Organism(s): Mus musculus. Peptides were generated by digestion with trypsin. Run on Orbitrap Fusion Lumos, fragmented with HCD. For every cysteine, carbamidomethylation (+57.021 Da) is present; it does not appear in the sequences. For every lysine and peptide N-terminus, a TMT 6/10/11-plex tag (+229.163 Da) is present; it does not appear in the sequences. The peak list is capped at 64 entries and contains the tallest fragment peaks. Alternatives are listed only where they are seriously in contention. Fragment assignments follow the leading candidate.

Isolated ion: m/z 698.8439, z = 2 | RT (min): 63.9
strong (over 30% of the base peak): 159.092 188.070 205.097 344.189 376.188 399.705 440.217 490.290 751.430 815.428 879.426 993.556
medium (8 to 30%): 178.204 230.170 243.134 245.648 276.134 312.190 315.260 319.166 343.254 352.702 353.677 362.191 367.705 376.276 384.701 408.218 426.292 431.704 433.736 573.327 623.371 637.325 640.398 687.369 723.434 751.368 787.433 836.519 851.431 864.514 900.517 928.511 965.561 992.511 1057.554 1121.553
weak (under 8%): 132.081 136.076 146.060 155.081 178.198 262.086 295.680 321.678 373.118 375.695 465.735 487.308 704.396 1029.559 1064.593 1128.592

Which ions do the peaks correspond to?
b2+ = 490.290 | b5+ = 879.426 | y1+ = 205.097 | b5-CH4SO+ = 815.428 | Imm-W = 159.092 | b7-CH4SO+ = 1057.554 | b4+ = 751.368 | y2+ = 276.134 | b1+ = 343.254 | b4-CH4SO+ = 687.369 | b3+ = 637.325 | b6-CH4SO+ = 928.511 | cleaved tag = 230.170 | b2-CH4SO+ = 426.292 | a5+ = 851.431 | b3-CH4SO+ = 573.327 | b6+ = 992.511 | a1+ = 315.260 | b7+ = 1121.553 | b8-CH4SO+ = 1128.592

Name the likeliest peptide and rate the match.
1) LM[Oxidation]M[Oxidation]NQLEAW	0.99

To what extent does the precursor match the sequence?
The theoretical m/z is 698.8438, which gives an error of +0.2 ppm.